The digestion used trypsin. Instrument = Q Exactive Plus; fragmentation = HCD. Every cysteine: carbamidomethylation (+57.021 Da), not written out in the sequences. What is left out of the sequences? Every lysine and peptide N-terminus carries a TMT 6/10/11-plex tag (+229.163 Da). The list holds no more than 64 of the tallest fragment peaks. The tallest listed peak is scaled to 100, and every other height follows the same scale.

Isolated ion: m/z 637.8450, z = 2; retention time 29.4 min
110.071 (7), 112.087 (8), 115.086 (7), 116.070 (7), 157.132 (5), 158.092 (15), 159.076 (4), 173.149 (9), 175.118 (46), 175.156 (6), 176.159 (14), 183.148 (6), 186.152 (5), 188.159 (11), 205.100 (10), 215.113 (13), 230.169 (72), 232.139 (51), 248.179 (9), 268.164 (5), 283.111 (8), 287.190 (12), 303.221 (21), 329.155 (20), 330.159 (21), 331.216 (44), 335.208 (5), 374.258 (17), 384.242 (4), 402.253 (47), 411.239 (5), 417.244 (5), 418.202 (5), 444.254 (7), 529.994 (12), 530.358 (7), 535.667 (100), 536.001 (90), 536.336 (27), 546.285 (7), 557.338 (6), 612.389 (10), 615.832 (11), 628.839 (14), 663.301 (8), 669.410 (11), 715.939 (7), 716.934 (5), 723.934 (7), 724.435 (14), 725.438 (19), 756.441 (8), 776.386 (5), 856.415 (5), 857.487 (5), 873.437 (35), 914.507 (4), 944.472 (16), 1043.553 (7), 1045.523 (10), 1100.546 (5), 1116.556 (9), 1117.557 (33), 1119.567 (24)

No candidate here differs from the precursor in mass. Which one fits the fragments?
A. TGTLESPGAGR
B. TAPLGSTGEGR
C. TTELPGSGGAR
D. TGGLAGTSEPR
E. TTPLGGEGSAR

B fits best. For the b and y ions, the match counts are 5 for A, 15 for B, 3 for C, 3 for D and 4 for E.

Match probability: 99%
Fragment ions:
  175.12 y1
  232.14 y2
  418.20 y4
  663.30 y7
  776.39 y8
  873.44 y9
  944.47 y10
  331.22 b1
  402.25 b2
  612.39 b4
  669.41 b5
  756.44 b6
  857.49 b7
  914.51 b8
  1043.55 b9
  158.09 y1-NH3
  215.11 y2-NH3
  856.42 y9-NH3
  384.24 b2-H2O
  303.22 a1
  374.26 a2
  628.84 p-H2O^2
  268.16 internal-PLG
  112.09 R-NH3 immonium
  230.17 whole tag